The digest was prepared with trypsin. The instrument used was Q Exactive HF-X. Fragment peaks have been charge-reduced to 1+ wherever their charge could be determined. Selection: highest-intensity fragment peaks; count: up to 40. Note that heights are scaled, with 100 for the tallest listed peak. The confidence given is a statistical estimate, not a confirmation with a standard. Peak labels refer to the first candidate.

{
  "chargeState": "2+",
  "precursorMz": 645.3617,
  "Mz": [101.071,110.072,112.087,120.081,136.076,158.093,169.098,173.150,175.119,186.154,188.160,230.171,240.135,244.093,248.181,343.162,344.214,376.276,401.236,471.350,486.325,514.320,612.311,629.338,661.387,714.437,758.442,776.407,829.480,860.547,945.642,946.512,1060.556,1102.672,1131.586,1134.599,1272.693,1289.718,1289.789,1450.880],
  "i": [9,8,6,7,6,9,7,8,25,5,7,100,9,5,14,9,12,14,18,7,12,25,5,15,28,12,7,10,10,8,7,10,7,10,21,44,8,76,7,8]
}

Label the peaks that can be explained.
| m/z | ion |
|---|---|
| 175.119 | y1 +R |
| 629.338 | y7 |
| 776.407 | y8 +F |
| 946.512 | y10 +GI |
| 344.214 | b1 +[+229.1629]-N |
| 401.236 | b2 +G |
| 514.320 | b3 +I |
| 661.387 | b4 +F |
| 758.442 | b5 +P |
| 829.480 | b6 +A |
| 158.093 | y1-17 |
| 612.311 | y7-17 |
| 486.325 | a3 |
| 1289.718 | parent |
| 240.135 | int PAA |
| 112.087 | immonium R-17 |
| 120.081 | immonium F |
| 230.171 | intact tag |

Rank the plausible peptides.
[+229.1629]-NGIFPAAAGSR - 0.99

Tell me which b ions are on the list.
b1, b2, b3, b4, b5 and b6.